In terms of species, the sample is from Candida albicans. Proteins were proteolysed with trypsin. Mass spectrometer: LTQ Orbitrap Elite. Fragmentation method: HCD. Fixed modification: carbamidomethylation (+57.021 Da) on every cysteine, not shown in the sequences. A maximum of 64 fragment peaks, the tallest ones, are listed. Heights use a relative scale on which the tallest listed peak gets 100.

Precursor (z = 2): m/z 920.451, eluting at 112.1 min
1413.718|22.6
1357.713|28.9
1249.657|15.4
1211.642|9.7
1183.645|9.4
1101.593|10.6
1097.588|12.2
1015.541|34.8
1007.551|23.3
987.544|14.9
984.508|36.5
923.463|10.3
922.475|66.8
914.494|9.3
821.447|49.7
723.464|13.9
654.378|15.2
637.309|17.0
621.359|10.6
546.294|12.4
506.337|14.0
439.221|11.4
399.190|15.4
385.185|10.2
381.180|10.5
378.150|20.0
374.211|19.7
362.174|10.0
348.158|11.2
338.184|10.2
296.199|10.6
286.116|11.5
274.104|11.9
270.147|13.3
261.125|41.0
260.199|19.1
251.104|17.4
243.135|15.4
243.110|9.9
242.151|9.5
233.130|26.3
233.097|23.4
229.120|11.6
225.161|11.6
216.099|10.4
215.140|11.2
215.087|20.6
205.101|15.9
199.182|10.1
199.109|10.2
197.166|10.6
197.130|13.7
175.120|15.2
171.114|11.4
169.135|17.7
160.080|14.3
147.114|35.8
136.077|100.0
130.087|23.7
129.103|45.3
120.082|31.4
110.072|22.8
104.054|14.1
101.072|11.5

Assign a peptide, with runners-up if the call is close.
MTYSPYIYPTALYEK
Match confidence: near certain, 99%

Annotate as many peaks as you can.
imm(Y) 136.077; y7+ 821.447; y1-H2O+ 129.103; y8+ 984.508; y1+ 147.114; y11+ 1357.713; y1-NH3+ 130.087; b2+ 233.097; b2-H2O+ 215.087; b3-H2O+ 378.150; PYI internal 374.211; a2+ 205.101; imm(M) 104.054; PTA internal 270.147; PTALY internal 546.294; y9+ 1097.588; y3+ 439.221; YSP internal 348.158; YPT internal 362.174